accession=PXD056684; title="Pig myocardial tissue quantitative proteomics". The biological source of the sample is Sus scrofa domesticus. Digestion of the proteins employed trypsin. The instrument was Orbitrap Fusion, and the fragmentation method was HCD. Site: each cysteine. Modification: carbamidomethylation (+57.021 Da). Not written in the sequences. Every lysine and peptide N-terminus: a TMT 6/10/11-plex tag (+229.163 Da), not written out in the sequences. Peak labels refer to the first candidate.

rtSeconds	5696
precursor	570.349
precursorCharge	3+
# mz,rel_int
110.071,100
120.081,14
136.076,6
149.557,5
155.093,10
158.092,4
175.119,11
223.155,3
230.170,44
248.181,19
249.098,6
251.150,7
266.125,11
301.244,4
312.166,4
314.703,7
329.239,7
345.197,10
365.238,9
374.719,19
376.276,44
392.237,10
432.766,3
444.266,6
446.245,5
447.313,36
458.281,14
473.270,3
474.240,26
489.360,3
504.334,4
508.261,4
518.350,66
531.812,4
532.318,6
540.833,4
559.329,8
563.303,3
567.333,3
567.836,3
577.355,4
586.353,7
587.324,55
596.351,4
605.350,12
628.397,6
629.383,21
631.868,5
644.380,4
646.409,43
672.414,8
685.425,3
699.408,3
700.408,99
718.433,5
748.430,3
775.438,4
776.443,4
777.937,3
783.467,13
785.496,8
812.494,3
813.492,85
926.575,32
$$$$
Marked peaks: 110.071 is Imm-H | 223.155 is LH-CO internal | 230.170 is intact tag | 251.150 is LH internal | 266.125 is HQ internal | 345.197 is b1 | 376.276 is y1 | 392.237 is y5 2+ | 446.245 is a2 | 447.313 is y2 | 474.240 is b2 | 518.350 is y3 | 532.318 is b7 2+ | 559.329 is a3 | 587.324 is b3 | 596.351 is b8 2+ | 628.397 is y4-H2O | 629.383 is y4-NH3 | 631.868 is b9 2+ | 646.409 is y4 | 672.414 is a4 | 700.408 is b4 | 783.467 is y5 | 785.496 is a5 | 813.492 is b5 | 926.575 is b6
ID: DEILLLHQAAK
Confidence: 99%
Modified residues: only the fixed ones
Monoisotopic mass: 1708.0289 Da
Intensity explained: 76%
Cleavages seen: 10 of 10